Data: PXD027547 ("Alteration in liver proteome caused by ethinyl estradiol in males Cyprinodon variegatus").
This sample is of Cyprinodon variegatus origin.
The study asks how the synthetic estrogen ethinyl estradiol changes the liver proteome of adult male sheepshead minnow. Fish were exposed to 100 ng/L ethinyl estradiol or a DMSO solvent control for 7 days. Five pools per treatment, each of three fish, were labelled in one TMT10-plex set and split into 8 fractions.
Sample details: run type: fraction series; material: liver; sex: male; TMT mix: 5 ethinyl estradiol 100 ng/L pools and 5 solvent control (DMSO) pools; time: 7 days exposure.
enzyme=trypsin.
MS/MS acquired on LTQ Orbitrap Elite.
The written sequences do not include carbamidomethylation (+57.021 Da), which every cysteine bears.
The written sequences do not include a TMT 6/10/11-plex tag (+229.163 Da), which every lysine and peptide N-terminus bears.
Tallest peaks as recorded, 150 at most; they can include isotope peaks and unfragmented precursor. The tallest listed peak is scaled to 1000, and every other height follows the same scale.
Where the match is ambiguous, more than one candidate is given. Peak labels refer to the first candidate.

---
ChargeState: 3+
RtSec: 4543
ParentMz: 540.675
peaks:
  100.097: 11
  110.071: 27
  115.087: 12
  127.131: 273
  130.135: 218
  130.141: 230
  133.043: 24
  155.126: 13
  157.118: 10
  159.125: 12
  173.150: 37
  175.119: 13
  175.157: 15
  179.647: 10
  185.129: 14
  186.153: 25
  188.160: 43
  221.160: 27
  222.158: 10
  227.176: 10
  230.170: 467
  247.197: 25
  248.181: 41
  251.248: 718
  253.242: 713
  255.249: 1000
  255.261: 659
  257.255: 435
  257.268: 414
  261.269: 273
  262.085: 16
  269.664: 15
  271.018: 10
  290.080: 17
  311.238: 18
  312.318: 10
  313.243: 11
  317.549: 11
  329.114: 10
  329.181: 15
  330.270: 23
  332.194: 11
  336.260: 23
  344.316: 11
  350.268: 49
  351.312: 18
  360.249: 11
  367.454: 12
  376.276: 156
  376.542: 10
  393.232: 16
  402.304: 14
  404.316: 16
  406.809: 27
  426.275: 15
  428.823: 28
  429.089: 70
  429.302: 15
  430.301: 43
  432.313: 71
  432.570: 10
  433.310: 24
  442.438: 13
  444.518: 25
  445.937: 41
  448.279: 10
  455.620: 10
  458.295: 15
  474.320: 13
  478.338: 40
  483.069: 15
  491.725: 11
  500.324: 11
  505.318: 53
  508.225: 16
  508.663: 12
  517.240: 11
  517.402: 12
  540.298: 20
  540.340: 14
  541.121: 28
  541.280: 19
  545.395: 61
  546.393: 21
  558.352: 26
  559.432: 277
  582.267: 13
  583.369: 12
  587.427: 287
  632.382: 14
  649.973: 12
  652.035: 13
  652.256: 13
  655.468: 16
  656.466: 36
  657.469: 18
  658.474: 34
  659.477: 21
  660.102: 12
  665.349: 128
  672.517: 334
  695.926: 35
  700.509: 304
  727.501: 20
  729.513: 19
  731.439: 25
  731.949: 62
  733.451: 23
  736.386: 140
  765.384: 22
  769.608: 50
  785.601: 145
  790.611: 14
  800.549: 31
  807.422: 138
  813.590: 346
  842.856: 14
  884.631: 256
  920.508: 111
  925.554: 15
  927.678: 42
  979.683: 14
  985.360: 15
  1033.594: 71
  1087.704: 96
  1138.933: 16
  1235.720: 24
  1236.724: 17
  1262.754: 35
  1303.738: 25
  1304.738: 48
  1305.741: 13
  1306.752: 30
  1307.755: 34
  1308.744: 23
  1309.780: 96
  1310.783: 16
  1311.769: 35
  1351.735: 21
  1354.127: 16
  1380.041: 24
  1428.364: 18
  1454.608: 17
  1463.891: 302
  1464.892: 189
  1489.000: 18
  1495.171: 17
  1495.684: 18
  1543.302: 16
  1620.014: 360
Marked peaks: [(376.276, "y(1)+"), (505.318, "y(2)+"), (665.349, "y(3)+"), (736.386, "y(4)+"), (807.422, "y(5)+"), (920.508, "y(6)+"), (1033.594, "y(7)+"), (587.427, "b(1)+"), (700.509, "b(2)+"), (813.590, "b(3)+"), (884.631, "b(4)+"), (478.338, "b(5)++"), (558.352, "b(6)++"), (559.432, "a(1)+"), (672.517, "a(2)+"), (785.601, "a(3)+"), (1620.014, "precursor+"), (133.043, "C(cam) immonium"), (230.170, "whole tag"), (127.131, "tag reporter"), (130.135, "tag reporter"), (130.141, "tag reporter")]
Candidates, best first:
1) KILAACEK [almost certain, 99%]
Modifications: only the fixed ones | Formula: C64[13C]12H133N14[15N]3O18S | Monoisotopic mass: 1619.0049 Da | Share of listed intensity explained: 37% | Backbone bonds with an ion: 7 of 7 | From protein: Coatomer subunit alpha (A0A3Q2DRP1) | Species: Cyprinodon variegatus | Order not fixed by the main ion series: none